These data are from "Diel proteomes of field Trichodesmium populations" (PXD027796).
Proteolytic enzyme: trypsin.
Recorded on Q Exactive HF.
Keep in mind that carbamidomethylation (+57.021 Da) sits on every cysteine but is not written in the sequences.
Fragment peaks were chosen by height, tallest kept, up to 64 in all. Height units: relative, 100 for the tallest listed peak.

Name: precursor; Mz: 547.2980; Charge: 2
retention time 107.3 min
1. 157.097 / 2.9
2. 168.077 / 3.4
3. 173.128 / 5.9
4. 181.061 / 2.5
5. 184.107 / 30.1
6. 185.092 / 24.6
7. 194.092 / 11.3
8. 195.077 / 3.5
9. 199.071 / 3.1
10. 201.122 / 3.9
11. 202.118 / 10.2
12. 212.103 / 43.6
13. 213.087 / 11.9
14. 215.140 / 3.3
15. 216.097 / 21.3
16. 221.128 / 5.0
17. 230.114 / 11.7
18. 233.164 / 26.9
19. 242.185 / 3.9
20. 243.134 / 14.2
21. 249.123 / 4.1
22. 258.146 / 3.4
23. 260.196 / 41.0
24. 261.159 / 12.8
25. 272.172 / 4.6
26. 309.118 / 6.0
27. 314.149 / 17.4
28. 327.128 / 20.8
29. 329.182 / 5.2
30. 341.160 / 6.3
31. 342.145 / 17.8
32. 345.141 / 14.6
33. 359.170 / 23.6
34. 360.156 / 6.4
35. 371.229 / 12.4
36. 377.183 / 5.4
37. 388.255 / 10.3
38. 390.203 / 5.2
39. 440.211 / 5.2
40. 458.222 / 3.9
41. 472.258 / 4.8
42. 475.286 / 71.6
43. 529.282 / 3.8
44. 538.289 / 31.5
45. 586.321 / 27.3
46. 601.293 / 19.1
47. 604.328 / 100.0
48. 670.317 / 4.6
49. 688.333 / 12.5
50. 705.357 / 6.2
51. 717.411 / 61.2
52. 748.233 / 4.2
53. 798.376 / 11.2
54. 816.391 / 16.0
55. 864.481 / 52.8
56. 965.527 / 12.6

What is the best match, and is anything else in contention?
QTFLESQLK
Confidence in the match: 99%

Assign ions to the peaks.
202.118 -> a2; 212.103 -> b2-18; 213.087 -> b2-17; 215.140 -> int. LE-28; 216.097 -> int. SQ; 221.128 -> int. TF-28; 230.114 -> b2; 233.164 -> int. FL-28; 242.185 -> y2-18; 243.134 -> int. LE; 249.123 -> int. TF; 260.196 -> y2; 261.159 -> int. FL; 327.128 -> int. ESQ-18; 329.182 -> int. SQL; 345.141 -> int. ESQ; 359.170 -> b3-18; 360.156 -> b3-17; 371.229 -> y3-17; 377.183 -> b3; 388.255 -> y3; 390.203 -> int. FLE; 458.222 -> int. LESQ; 472.258 -> b4-18; 475.286 -> y4; 538.289 -> p-18^2; 586.321 -> y5-18; 601.293 -> b5-18; 604.328 -> y5; 688.333 -> b6-18; 717.411 -> y6; 816.391 -> b7-18; 864.481 -> y7; 965.527 -> y8